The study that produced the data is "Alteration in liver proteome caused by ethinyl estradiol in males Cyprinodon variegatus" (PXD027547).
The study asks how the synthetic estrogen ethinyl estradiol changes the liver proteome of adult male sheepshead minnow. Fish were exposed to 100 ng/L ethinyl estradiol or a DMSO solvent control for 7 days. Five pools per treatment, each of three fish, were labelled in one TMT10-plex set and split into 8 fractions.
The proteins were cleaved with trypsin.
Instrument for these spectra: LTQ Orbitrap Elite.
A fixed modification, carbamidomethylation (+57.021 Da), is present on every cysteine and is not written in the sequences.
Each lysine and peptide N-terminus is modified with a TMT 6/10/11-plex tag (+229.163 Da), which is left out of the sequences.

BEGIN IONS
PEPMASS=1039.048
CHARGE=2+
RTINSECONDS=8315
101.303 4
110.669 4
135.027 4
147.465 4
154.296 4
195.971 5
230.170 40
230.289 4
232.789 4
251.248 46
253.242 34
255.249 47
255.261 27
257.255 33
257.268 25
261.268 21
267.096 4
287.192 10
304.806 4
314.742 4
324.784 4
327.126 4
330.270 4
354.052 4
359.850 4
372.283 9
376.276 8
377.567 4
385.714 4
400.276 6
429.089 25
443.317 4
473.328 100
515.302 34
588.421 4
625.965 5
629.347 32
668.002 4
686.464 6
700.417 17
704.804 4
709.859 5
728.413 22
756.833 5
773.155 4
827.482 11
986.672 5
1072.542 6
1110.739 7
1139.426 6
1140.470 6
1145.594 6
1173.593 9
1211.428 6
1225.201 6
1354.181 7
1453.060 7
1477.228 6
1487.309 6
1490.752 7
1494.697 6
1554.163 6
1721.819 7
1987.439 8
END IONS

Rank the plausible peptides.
{"GLDNVVEDTMSVDPK": 0.99}

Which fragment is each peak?
230.170 [tag ion], 287.192 [b1], 372.283 [a2], 376.276 [y1], 400.276 [b2], 473.328 [y2], 515.302 [b3], 629.347 [b4], 700.417 [a5], 728.413 [b5], 827.482 [b6]

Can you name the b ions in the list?
b1, b2, b3, b4, b5 and b6.

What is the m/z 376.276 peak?
The annotation at m/z 376.276 is y1, which stands for the last residue (K), charge 1+.

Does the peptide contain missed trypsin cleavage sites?
Count: 0.